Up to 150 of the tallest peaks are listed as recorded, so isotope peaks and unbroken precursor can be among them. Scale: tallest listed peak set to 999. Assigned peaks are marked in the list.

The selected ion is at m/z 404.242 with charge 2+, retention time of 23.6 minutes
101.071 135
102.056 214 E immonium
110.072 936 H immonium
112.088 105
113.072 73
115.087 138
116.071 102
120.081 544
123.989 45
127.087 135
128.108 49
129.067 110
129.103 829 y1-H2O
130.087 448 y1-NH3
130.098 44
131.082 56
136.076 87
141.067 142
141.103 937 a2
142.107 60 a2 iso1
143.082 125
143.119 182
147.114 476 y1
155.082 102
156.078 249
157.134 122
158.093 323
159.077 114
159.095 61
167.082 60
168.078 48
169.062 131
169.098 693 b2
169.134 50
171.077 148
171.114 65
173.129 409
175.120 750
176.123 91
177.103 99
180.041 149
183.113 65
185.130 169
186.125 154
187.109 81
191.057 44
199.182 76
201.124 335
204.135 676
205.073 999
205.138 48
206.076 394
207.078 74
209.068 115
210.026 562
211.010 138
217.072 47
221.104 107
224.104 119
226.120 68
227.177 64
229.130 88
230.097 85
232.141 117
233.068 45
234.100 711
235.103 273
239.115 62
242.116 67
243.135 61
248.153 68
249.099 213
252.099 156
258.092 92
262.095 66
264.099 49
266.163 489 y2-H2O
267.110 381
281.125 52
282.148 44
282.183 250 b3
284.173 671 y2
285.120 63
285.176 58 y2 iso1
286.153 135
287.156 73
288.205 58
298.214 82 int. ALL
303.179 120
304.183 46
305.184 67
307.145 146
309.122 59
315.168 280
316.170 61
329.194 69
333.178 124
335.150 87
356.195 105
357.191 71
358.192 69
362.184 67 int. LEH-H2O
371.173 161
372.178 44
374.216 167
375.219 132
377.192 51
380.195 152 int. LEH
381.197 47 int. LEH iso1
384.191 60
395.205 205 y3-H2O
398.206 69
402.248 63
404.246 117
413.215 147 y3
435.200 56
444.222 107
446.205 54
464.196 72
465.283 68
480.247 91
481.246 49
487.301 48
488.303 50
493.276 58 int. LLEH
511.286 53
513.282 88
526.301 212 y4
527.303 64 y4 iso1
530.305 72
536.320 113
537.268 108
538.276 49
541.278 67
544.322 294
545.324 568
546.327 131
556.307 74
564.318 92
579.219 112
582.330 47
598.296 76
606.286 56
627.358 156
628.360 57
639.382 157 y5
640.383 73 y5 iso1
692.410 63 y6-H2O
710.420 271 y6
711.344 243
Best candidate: PALLEHK
Match confidence: 0.99
Mods: none | Calculated monoisotopic mass: 806.4650 Da | Backbone bonds with an ion: 6 of 6 | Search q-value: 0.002 | Species: Homo sapiens | Order taken from the database: none

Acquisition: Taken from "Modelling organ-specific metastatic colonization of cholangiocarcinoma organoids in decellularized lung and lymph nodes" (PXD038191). Derived from Homo sapiens. Sample details: material: decellularized lung tissue. Digested with trypsin. Mass spectrometer Orbitrap Fusion Lumos, fragmentation HCD.